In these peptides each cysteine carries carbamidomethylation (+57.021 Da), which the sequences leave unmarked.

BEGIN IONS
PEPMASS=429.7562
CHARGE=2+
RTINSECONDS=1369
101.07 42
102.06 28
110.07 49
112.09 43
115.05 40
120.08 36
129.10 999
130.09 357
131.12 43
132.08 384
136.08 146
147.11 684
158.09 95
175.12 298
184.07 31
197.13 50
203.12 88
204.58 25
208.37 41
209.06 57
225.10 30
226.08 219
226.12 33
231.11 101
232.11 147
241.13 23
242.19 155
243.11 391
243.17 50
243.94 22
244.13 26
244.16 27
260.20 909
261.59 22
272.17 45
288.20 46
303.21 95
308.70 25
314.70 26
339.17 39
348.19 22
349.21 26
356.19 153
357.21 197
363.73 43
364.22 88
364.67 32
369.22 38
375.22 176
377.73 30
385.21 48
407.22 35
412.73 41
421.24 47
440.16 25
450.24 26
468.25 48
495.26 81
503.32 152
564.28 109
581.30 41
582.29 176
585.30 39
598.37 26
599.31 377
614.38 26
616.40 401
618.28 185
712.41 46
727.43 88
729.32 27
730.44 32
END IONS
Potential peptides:
1. NQLKDLK [0.99]
Mods: none
Precursor mass error: +0.9 ppm
Matched intensity: 67%
Bond coverage: 5 of 6
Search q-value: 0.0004
Protein's organism: Homo sapiens
Measured neutral mass: 857.498 Da
Assigned peaks: {"101.07": "imm. Q", "129.10": "y_1-H2O", "130.09": "y_1-NH3", "147.11": "y_1", "225.10": "b_2-H2O", "226.08": "b_2-NH3", "242.19": "y_2-H2O", "243.11": "b_2", "243.17": "y_2-NH3", "244.13": "internal-KD", "260.20": "y_2", "308.70": "y_5^2", "339.17": "b_3-NH3", "348.19": "b_6-NH3^2", "356.19": "b_3", "357.21": "y_3-H2O", "363.73": "y_6-H2O^2", "364.22": "y_6-NH3^2", "375.22": "y_3", "421.24": "precursor-NH3^2", "503.32": "y_4", "581.30": "b_5-H2O", "582.29": "b_5-NH3", "599.31": "b_5", "616.40": "y_5", "727.43": "y_6-NH3"}

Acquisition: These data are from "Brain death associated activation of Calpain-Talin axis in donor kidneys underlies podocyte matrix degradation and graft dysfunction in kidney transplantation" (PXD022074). Sample source (organism): Homo sapiens. Recorded for this sample: run type: fraction series; material: kidney cortex biopsy, pooled; fraction: gel slice 09. The proteins underwent trypsin digestion. Acquired on Q Exactive HF.